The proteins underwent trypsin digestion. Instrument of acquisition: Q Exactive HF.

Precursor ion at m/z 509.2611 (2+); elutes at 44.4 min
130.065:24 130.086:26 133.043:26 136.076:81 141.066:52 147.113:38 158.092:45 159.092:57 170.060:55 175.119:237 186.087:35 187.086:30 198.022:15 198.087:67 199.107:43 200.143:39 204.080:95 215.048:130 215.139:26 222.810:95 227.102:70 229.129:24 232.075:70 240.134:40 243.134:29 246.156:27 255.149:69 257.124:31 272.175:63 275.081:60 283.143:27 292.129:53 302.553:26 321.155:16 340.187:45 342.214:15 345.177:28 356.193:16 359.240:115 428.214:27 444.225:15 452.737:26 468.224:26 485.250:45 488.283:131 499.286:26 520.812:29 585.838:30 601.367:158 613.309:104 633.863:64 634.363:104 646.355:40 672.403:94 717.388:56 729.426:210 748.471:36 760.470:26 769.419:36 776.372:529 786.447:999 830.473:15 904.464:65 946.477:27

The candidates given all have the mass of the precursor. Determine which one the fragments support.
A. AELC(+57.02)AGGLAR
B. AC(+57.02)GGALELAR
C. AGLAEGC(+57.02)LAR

B fits best.

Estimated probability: 0.99
Explained peaks: 786.447 -> y8, 175.119 -> y1, 729.426 -> y7, 601.367 -> y5, 488.283 -> y4, 359.240 -> y3, 204.080 -> a2, 672.403 -> y6, 232.075 -> b2, 275.081 -> internal C(+57.02)GG, 158.092 -> y1-NH3, 769.419 -> y8-NH3, 186.087 -> internal GGA, 243.134 -> internal LE, 246.156 -> y2, 946.477 -> y9, 215.139 -> internal LE-CO, 133.043 -> Imm-C(cam), 229.129 -> y2-NH3, 342.214 -> y3-NH3